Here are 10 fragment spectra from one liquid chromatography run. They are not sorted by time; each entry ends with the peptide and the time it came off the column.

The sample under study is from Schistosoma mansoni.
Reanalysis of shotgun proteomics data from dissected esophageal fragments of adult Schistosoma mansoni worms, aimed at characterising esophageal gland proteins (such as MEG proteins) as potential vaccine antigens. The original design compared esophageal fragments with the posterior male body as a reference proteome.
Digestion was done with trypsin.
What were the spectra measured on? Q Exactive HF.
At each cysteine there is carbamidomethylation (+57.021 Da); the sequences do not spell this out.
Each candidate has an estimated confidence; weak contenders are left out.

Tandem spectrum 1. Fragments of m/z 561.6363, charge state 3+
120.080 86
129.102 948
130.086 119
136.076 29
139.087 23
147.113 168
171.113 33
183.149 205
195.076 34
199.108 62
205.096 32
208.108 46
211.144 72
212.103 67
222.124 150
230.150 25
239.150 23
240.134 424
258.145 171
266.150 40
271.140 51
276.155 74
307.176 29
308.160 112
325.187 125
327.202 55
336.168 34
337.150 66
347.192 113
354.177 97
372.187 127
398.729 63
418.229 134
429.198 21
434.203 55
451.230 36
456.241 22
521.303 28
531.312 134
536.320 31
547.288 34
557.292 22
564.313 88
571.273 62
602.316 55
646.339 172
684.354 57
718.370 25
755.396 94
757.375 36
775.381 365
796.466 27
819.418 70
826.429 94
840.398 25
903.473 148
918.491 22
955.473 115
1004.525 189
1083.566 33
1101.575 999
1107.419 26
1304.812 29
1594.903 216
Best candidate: EKNPLPTKEDIAAEK
Est. probability: 99%
Assignments:
| m/z | ion |
|---|---|
| 1101.575 | y10 |
| 129.102 | y1-H2O |
| 240.134 | b2-H2O |
| 775.381 | y7 |
| 183.149 | int PL-CO |
| 1004.525 | y9 |
| 646.339 | y6 |
| 258.145 | b2 |
| 147.113 | y1 |
| 903.473 | y8 |
| 418.229 | y4 |
| 531.312 | y5 |
| 372.187 | b3 |
| 325.187 | int NPL |
| 130.086 | y1-NH3 |
| 347.192 | y3 |
| 354.177 | b3-H2O |
| 564.313 | b5-H2O |
| 276.155 | y2 |
| 211.144 | int PL |
| 212.103 | int NP |
| 199.108 | int PT |
| 571.273 | int PTKED |
| 684.354 | int PTKEDI |
| 327.202 | int PTK |
| 451.230 | b4-H2O |
| 757.375 | y7-H2O |
| 1083.566 | y10-H2O |
| 171.113 | int PT-CO |
| 230.150 | a2 |
| 456.241 | int PTKE |
| 429.198 | int EDIA |
Eluted at 30.3 min

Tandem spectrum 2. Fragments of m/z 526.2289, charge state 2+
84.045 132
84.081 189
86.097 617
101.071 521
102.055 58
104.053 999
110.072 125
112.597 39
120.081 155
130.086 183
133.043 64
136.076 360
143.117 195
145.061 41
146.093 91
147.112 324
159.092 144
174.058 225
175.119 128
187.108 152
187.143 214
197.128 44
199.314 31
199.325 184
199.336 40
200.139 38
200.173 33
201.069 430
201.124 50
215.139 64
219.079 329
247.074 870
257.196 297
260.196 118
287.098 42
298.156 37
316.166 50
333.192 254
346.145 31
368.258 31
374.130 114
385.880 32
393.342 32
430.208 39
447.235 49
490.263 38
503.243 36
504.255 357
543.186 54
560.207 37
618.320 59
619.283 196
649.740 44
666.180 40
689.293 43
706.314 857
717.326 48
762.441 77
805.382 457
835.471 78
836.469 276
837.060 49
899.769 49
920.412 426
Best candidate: MDVSDGNWK
Est. probability: 99%
Assignments:
| m/z | ion |
|---|---|
| 104.053 | Imm-M |
| 247.074 | b2 |
| 706.314 | y6 |
| 805.382 | y7 |
| 920.412 | y8 |
| 504.255 | y4 |
| 219.079 | a2 |
| 147.112 | y1 |
| 333.192 | y2 |
| 619.283 | y5 |
| 84.081 | Imm-K-NH3 |
| 130.086 | y1-NH3 |
| 187.108 | int VS |
| 159.092 | Imm-W |
| 374.130 | int SDGN |
| 316.166 | y2-NH3 |
| 447.235 | y3 |
| 689.293 | y6-NH3 |
| 287.098 | int DGN |
| 430.208 | y3-NH3 |
| 346.145 | b3 |
Eluted at 38.1 min

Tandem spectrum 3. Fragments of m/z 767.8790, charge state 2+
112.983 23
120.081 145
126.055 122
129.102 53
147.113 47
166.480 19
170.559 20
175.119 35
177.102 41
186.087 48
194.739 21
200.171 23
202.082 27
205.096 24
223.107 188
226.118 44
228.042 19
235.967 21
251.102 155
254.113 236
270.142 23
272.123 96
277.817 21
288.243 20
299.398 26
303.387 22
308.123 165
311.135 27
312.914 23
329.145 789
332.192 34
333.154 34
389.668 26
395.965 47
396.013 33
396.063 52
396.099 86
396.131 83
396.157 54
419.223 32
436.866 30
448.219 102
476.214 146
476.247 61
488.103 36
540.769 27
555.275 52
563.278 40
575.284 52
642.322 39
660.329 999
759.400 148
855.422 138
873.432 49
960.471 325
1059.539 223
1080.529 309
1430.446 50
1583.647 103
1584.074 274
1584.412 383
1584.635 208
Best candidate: [+42.0106]-TQGFVSNVPSGSNAK
Est. probability: 99%
Assignments:
| m/z | ion |
|---|---|
| 660.329 | y7 |
| 329.145 | b3 |
| 960.471 | y10 |
| 254.113 | b2-H2O |
| 1059.539 | y11 |
| 759.400 | y8 |
| 476.214 | b4 |
| 120.081 | Imm-F |
| 855.422 | y9-H2O |
| 448.219 | a4 |
| 272.123 | b2 |
| 476.247 | y5 |
| 129.102 | y1-H2O |
| 575.284 | b5 |
| 873.432 | y9 |
| 186.087 | int QG |
| 147.113 | y1 |
| 177.102 | int GF-CO |
| 563.278 | y6 |
| 642.322 | y7-H2O |
| 332.192 | y3 |
| 333.154 | int QGF |
| 419.223 | y4 |
| 202.082 | int SN |
| 311.135 | b3-H2O |
| 205.096 | int GF |
Eluted at 48.3 min

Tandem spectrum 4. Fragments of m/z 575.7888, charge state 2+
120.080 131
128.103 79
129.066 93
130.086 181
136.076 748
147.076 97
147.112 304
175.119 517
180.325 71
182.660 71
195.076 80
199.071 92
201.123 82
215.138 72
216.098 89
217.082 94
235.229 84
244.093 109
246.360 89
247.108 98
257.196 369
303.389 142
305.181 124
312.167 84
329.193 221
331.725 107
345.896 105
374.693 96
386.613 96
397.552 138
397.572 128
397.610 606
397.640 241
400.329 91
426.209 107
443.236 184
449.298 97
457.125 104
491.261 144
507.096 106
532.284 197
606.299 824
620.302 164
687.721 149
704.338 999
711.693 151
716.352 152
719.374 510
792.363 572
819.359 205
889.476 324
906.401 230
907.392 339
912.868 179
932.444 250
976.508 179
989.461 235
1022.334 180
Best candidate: SSSGLVEWGTK
Est. probability: 99%
Assignments:
| m/z | ion |
|---|---|
| 719.374 | y6 |
| 889.476 | y8 |
| 147.112 | y1 |
| 130.086 | y1-NH3 |
| 976.508 | y9 |
| 620.302 | y5 |
| 491.261 | y4 |
| 305.181 | y3 |
| 244.093 | b3-H2O |
| 147.076 | a2 |
Eluted at 42.9 min

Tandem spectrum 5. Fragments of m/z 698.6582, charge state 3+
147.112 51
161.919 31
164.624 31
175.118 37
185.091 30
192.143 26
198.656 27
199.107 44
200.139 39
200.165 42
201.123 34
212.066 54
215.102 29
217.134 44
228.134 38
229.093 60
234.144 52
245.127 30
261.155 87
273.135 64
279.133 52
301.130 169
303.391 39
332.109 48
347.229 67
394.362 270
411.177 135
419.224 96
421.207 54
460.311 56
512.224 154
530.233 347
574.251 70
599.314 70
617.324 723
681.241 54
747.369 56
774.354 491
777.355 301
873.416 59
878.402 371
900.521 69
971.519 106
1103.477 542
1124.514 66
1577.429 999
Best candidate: HYQTPFVDDLTCPTGTNK
Est. probability: 99%
Assignments:
| m/z | ion |
|---|---|
| 617.324 | y6 |
| 1103.477 | b9 |
| 774.354 | b6 |
| 878.402 | y8 |
| 530.233 | b4 |
| 777.355 | y7 |
| 301.130 | b2 |
| 512.224 | b4-H2O |
| 411.177 | b3-H2O |
| 419.224 | y4 |
| 261.155 | y2 |
| 599.314 | y6-H2O |
| 574.251 | int PFVDD |
| 273.135 | a2 |
| 873.416 | b7 |
| 147.112 | y1 |
| 217.134 | int PF-CO |
| 199.107 | int TP |
| 245.127 | int PF |
| 215.102 | int VD |
Eluted at 50.7 min

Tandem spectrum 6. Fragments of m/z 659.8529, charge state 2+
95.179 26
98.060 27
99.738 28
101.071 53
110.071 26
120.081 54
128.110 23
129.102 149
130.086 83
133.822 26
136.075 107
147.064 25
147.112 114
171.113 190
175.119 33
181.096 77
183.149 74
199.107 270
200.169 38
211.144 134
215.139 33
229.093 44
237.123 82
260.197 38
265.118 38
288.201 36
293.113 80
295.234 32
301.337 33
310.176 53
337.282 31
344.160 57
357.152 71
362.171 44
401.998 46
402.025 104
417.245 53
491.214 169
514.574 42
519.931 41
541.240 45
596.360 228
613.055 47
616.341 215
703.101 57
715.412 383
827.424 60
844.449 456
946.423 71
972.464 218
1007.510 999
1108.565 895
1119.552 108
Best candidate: IPTYEVNNQIK
Est. probability: 99%
Assignments:
| m/z | ion |
|---|---|
| 1007.510 | y8 |
| 1108.565 | y9 |
| 844.449 | y7 |
| 715.412 | y6 |
| 199.107 | int PT |
| 616.341 | y5 |
| 171.113 | int PT-CO |
| 491.214 | int PTYE |
| 129.102 | y1-H2O |
| 211.144 | b2 |
| 147.112 | y1 |
| 136.075 | Imm-Y |
| 130.086 | y1-NH3 |
| 237.123 | int TY-CO |
| 293.113 | int YE |
| 181.096 | int PT-H2O |
| 183.149 | a2 |
| 357.152 | int NNQ |
| 827.424 | y7-NH3 |
| 344.160 | int PTY-H2O |
| 101.071 | Imm-Q |
| 362.171 | int PTY |
| 229.093 | int NN |
| 260.197 | y2 |
| 265.118 | int TY |
Eluted at 39.3 min

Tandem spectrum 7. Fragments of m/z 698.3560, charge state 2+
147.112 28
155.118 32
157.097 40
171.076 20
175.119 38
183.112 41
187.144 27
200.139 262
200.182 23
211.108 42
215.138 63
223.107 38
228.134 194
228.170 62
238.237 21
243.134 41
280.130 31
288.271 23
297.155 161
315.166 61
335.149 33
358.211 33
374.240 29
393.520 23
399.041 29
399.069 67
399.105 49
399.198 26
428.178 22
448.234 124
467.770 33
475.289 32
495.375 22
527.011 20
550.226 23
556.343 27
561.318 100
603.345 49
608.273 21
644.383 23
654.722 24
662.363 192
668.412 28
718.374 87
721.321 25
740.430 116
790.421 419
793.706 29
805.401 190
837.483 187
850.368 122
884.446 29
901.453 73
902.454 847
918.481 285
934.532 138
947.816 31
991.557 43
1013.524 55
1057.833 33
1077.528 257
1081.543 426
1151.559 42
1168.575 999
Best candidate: NLSYQQTILCR
Est. probability: 99%
Assignments:
| m/z | ion |
|---|---|
| 1168.575 | y9 |
| 1081.543 | y8 |
| 790.421 | y6 |
| 918.481 | y7 |
| 200.139 | a2 |
| 228.134 | b2 |
| 662.363 | y5 |
| 297.155 | b3-H2O |
| 448.234 | y3 |
| 561.318 | y4 |
| 901.453 | y7-NH3 |
| 215.138 | int TI |
| 315.166 | b3 |
| 1151.559 | y9-NH3 |
| 211.108 | b2-NH3 |
| 175.119 | y1 |
| 335.149 | y2 |
| 187.144 | int TI-CO |
Probable co-eluting peptide: VKPFLM[+15.9949]SEEIPSDQTGAVK/3 at m/z 698.03, with y1 147.112, b2 228.170, y4 374.240, y5 475.289, y6 603.345, y7 718.374, y8 805.401, y9 902.454, b9 1077.528
Eluted at 46.2 min

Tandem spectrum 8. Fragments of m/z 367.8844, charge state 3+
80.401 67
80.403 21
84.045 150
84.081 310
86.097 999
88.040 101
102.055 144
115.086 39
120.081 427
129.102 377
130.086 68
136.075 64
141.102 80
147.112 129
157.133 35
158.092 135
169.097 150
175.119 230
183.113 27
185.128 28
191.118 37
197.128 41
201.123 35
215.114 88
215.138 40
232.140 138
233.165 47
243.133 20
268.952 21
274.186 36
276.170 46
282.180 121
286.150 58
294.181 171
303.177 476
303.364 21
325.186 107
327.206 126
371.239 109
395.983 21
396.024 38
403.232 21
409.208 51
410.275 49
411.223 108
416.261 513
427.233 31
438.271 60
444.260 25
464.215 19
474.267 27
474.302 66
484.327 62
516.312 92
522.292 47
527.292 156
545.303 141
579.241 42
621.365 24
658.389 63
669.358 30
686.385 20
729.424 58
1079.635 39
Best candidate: FKPALELAGR
Est. probability: 95%
Assignments:
| m/z | ion |
|---|---|
| 86.097 | Imm-L/I |
| 416.261 | y4 |
| 303.177 | y3 |
| 120.081 | Imm-F |
| 84.081 | Imm-K-NH3 |
| 175.119 | y1 |
| 527.292 | y5-H2O |
| 169.097 | int PA |
| 84.045 | Imm-E-H2O |
| 102.055 | Imm-E |
| 545.303 | y5 |
| 232.140 | y2 |
| 158.092 | y1-NH3 |
| 282.180 | int PAL |
| 411.223 | int PALE |
| 215.114 | y2-NH3 |
| 141.102 | int PA-CO |
| 658.389 | y6 |
| 286.150 | y3-NH3 |
| 729.424 | y7 |
| 410.275 | int KPAL |
| 276.170 | b2 |
| 215.138 | int LE-CO |
| 157.133 | int AL-CO |
| 427.233 | b4-NH3 |
| 669.358 | b6-NH3 |
| 185.128 | int AL |
| 444.260 | b4 |
| 243.133 | int LE |
| 686.385 | b6 |
Eluted at 40.5 min

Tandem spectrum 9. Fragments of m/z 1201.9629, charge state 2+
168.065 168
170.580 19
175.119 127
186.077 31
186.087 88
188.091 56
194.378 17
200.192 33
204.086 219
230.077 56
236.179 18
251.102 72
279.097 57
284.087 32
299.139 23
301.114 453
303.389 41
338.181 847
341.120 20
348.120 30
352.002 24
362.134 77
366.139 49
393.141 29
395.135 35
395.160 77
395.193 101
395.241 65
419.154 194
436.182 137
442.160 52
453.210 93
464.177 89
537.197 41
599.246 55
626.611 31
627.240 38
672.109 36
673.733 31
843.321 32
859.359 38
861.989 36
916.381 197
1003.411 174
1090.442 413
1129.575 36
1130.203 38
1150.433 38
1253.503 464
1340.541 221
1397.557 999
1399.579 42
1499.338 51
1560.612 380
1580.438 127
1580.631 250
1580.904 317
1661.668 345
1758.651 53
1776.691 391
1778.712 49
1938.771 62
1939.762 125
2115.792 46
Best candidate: ANDYYDTYGSYSSGNYEDYR
Est. probability: 99%
Assignments:
| m/z | ion |
|---|---|
| 1397.557 | y12 |
| 338.181 | y2 |
| 1253.503 | y10 |
| 301.114 | b3 |
| 1090.442 | y9 |
| 1776.691 | y15 |
| 1560.612 | y13 |
| 1661.668 | y14 |
| 1340.541 | y11 |
| 916.381 | y7 |
| 1003.411 | y8 |
| 436.182 | y3-NH3 |
| 175.119 | y1 |
| 1939.762 | y16 |
| 453.210 | y3 |
| 464.177 | b4 |
| 186.087 | b2 |
| 251.102 | int SY |
| 279.097 | int DY |
| 230.077 | int ND |
| 599.246 | a5 |
| 442.160 | int DYY |
| 1150.433 | b10 |
| 859.359 | y6 |
| 627.240 | b5 |
| 284.087 | b3-NH3 |
| 843.321 | b7 |
| 393.141 | int NDY |
Eluted at 52.8 min

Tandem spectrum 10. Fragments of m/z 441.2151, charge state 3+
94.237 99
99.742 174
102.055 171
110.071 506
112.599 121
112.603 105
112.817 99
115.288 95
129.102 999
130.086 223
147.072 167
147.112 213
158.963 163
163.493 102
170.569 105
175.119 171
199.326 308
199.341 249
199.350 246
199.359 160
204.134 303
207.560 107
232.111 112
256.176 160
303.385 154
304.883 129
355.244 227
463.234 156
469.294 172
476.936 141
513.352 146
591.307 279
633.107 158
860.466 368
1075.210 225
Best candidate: RVVNNEM[+15.9949]CVGK
Est. probability: 99%
Assignments:
| m/z | ion |
|---|---|
| 129.102 | y1-H2O |
| 204.134 | y2 |
| 355.244 | b3 |
| 130.086 | y1-NH3 |
| 147.112 | y1 |
| 469.294 | b4 |
| 102.055 | Imm-E |
| 256.176 | b2 |
| 463.234 | y4 |
Eluted at 18.8 min